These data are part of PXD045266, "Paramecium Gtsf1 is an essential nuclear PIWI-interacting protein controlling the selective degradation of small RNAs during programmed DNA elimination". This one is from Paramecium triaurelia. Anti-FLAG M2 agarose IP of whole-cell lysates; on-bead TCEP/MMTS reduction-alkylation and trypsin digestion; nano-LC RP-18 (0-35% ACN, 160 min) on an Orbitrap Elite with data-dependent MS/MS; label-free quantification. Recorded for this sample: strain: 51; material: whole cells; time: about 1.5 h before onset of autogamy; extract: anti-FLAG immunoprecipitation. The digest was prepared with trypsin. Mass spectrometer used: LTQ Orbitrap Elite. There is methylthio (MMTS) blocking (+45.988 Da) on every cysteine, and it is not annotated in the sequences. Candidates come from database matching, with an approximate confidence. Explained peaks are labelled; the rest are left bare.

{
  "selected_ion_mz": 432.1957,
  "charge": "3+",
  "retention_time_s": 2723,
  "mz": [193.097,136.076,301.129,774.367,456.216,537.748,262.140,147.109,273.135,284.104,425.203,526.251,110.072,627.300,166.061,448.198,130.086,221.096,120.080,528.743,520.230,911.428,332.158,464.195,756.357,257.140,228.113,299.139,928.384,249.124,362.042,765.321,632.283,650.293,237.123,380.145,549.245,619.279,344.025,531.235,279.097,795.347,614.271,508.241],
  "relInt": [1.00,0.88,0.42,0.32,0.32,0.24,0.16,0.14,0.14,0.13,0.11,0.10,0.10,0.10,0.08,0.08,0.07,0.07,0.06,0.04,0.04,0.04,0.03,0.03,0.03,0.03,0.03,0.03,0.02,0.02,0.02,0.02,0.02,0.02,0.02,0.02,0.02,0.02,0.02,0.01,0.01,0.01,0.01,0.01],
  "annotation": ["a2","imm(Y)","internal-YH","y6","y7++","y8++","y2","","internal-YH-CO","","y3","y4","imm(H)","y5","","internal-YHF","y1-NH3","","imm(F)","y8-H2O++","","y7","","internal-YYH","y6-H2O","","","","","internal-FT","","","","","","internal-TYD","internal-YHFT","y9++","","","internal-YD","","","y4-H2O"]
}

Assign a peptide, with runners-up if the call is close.
GYYHFTTYDK, almost certain

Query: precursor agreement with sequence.
Calculated m/z 432.1961 implies an error of -1.0 ppm.

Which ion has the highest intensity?
The peak at m/z 193.097 belongs to a2, i.e. the first 2 residues (GY), charge 1+, minus CO.

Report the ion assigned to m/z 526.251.
The peak at m/z 526.251 is y4: the last 4 residues (TYDK), charge 1+.